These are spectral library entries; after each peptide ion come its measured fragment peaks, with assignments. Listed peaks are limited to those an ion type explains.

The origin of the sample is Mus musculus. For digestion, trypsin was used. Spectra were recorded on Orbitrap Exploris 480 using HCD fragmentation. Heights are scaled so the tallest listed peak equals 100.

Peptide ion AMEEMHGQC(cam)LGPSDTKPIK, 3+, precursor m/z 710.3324
127.087(75) [int(GP-CO)]  129.102(33) [y_1-H2O]
130.086(14) [y_1-NH3]  147.112(21) [y_1]
155.081(14) [int(GP)]  175.090(80) [a_2]
203.085(43) [b_2]  357.142(15) [int(GPSD)]
357.250(33) [y_3]  443.255(69) [y_8(2+)]
471.763(45) [y_9(2+)]  529.259(14) [int(PSDTK)]
537.693(15) [b_9(2+)]  586.396(32) [y_5]
692.358(15) [y_13-NH3(2+)]  700.856(14) [y_13(2+)]
769.403(27) [y_14(2+)]  788.453(29) [y_7]
834.913(17) [y_15(2+)]  885.511(85) [y_8]
899.438(24) [y_16(2+)]  914.356(20) [b_8]
942.528(100) [y_9]  954.952(21) [y_17-H2O(2+)]
955.438(24) [y_17-NH3(2+)]  963.961(53) [y_17(2+)]
1074.390(42) [b_9]  1187.486(20) [b_10]
1244.494(28) [b_11]
Confidence in the match: confident, 99%